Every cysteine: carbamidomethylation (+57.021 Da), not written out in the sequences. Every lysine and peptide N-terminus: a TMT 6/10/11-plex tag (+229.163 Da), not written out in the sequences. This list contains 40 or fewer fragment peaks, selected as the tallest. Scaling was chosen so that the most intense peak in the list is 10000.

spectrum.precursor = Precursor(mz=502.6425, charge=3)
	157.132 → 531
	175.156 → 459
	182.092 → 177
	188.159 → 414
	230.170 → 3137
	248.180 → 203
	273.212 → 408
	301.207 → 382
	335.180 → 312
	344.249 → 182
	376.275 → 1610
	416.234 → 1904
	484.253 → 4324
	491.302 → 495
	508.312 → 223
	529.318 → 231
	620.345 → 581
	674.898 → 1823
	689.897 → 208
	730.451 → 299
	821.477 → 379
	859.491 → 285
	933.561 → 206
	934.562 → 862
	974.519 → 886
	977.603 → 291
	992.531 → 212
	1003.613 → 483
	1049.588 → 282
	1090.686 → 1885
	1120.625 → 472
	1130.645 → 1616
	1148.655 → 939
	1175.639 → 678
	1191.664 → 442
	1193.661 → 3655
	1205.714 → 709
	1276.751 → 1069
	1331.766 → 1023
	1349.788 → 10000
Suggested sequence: ADIKEDK (99%)
Elemental formula: C58[13C]12H119N12[15N]3O20
Calculated mass: 1504.9069 Da
Error: -0.8 ppm
Intensity explained: 30%
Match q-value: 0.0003
Measured neutral mass: 1504.906 Da
Stretches of unproven order: none
Assignments: 230.17 [whole tag], 273.21 [a1+], 301.21 [b1+], 376.28 [y1+], 416.23 [b2+], 491.30 [y2+], 508.31 [b5++], 529.32 [b3+], 620.35 [y3+], 977.60 [y4+], 1090.69 [y5+], 1130.65 [b6+], 1205.71 [y6+]

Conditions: Organism of origin: Mus musculus. Protease for the digest: trypsin. Run on Orbitrap Fusion Lumos.